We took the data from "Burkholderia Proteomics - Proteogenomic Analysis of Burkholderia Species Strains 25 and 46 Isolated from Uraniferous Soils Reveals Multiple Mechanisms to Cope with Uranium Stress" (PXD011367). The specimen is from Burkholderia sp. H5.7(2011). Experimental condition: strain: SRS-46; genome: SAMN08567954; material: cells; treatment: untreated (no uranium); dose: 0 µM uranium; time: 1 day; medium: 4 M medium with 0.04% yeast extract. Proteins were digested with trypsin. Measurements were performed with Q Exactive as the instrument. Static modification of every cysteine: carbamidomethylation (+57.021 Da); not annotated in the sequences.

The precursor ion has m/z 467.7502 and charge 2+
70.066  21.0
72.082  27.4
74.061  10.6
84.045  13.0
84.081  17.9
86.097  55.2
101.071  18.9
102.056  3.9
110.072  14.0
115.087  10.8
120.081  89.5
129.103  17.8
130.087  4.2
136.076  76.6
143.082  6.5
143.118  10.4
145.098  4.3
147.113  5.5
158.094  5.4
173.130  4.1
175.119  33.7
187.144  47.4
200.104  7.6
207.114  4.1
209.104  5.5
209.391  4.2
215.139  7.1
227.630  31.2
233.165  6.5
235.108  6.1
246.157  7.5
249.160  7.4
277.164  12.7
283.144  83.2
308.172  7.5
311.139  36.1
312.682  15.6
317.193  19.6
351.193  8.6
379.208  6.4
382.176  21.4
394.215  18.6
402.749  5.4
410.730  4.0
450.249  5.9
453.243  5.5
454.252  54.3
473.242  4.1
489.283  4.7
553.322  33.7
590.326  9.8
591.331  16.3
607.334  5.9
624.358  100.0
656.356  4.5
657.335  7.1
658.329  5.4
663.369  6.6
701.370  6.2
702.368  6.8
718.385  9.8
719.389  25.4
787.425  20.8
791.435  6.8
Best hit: FYAVHAAR - firm
Modifications: none; Monoisotopic mass: 933.4821 Da; Error: +4.0 ppm; Bonds covered: 7 of 7
Peak identities:
Imm-V: 72.082
Imm-H: 110.072
int. AA-28: 115.087
Imm-F: 120.081
Imm-Y: 136.076
int. AA: 143.082
y1-17: 158.094
y1: 175.119
int. YA-28: 207.114
int. HA: 209.104
y4^2+: 227.630
int. YA: 235.108
y2: 246.157
y5^2+: 277.164
a2: 283.144
int. AVH: 308.172
b2: 311.139
y6^2+: 312.682
y3: 317.193
int. AVHA: 379.208
b3: 382.176
y7^2+: 394.215
y4: 454.252
y5: 553.322
y6-17: 607.334
y6: 624.358
y7: 787.425